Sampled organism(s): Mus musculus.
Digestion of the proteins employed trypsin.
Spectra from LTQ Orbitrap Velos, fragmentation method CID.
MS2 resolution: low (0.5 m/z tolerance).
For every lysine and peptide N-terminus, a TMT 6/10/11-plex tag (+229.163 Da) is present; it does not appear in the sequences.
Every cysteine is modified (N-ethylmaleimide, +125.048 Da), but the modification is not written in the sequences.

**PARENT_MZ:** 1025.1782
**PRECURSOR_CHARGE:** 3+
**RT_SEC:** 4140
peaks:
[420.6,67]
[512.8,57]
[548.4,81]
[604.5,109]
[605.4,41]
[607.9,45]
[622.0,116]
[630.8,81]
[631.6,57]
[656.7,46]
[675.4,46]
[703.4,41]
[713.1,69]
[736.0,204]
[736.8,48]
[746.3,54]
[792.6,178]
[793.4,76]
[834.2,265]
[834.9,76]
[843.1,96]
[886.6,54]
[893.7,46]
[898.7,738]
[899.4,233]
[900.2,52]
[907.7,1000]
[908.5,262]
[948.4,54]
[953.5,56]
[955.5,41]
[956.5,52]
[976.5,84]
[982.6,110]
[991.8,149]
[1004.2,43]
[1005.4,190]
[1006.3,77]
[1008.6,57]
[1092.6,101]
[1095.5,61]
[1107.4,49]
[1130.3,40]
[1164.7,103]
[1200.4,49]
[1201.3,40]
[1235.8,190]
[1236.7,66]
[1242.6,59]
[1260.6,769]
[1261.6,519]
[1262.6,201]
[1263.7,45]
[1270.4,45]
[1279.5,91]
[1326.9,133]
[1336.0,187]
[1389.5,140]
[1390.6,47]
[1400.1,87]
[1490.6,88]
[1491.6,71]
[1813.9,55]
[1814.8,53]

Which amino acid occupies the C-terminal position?
Arginine (R)

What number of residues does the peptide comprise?
27 amino acid residues.

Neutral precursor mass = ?
Taking the proton mass 1.00728 off the m/z and then multiplying by 3 gives 3072.513 Da.

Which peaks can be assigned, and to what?
604.5 y5, 675.4 y6, 746.3 y7, 948.4 y9, 1005.4 y10, 1092.6 y11, 1260.6 y13, 630.8 y13++, 1389.5 y14, 1490.6 y15, 703.4 b5, 420.6 b6++, 953.5 b7, 512.8 b8++, 1095.5 b9, 548.4 b9++, 1242.6 b10, 736.0 b11++, 792.6 b12++, 843.1 b13++, 1813.9 b14, 907.7 b14++, 991.8 b16++, 1164.7 b20++, 1235.8 b22++, 1336.0 b24++, 1400.1 b25++, 898.7 b14-H2O++, 982.6 b16-H2O++, 1326.9 b24-H2O++, 622.0 b10++ or y13-H2O++, 834.2 y23+++ or b13-H2O++, 1279.5 y24++ or b23++, 605.4 y5 isotope, 1006.3 y10 isotope, 1261.6 y13 isotope, 1390.6 y14 isotope, 1491.6 y15 isotope

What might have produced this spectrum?
LSSGEHIAAFCLTEPASGSDAASIQTR
P(correct): 0.99

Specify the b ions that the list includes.
b5, b6, b7, b8, b9, b10, b11, b12, b13, b14, b16, b20, b22, b24 and b25.